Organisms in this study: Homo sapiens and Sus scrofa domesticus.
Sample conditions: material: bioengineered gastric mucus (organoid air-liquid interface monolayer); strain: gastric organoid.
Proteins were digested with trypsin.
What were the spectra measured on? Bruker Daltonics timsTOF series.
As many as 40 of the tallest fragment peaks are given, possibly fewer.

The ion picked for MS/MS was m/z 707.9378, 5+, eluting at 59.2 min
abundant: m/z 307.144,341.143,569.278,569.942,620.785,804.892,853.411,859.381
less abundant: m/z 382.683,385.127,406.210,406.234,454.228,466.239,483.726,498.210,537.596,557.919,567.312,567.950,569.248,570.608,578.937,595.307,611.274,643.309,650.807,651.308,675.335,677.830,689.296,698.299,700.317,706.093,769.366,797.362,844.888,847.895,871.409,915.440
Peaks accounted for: y2 +C(cam)K = 307.14, y3 +V = 406.21, y6(2+) +DKD = 382.68, y14(2+) = 804.89, y15(2+) +P = 853.41, y15(3+) = 569.28, b3 +SHC(cam) = 385.13, b4 +I = 498.21, b5 +A = 569.25, b6 +E = 698.30, b7 +V = 797.36, b11(2+) = 620.79, b15(2+) = 859.38, b17(3+) +LP = 643.31, y15-NH3(2+) = 844.89, a7 = 769.37, int PPLTAD = 595.31
Top hit: SHC(cam)IAEVEKDAIPENLPPLTADFAEDKDVC(cam)K with an aluminium ion in place of three protons (+23.958 Da); the site is not settled (0.40); else none of these (0.60)